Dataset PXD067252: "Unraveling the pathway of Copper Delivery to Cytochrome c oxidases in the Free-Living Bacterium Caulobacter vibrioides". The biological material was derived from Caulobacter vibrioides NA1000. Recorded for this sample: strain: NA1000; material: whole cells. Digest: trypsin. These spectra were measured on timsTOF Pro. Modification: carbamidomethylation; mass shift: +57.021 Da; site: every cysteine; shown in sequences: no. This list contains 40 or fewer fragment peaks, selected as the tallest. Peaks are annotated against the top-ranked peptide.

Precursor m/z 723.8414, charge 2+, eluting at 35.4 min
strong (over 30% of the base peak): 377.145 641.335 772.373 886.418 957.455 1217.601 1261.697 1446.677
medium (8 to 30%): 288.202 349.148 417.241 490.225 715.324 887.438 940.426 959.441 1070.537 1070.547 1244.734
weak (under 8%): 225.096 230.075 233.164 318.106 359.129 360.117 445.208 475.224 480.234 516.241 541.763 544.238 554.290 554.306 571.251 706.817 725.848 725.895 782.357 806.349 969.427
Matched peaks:
| m/z | ion |
|---|---|
| 288.20 | y2 |
| 417.24 | y3 |
| 554.31 | y4 |
| 641.34 | y5 |
| 772.37 | y6 |
| 886.42 | y7 |
| 957.46 | y8 |
| 1070.54 | y9 |
| 1217.60 | y10 |
| 230.08 | b2 |
| 377.15 | b3 |
| 490.23 | b4 |
| 806.35 | b7 |
| 940.43 | y8-NH3 |
| 360.12 | b3-NH3 |
| 544.24 | b5-NH3 |
| 349.15 | a3 |
| 715.32 | precursor-NH3++ |
| 1446.68 | precursor |
| 225.10 | internal SH |
Leading candidate: NDFLANMSHEIR
Certainty: 99%
PTMs: none
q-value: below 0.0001
Protein: Sensory/regulatory protein RpfC (CCNA_02752, A0A0H3CD08)
Protein's organism: Caulobacter vibrioides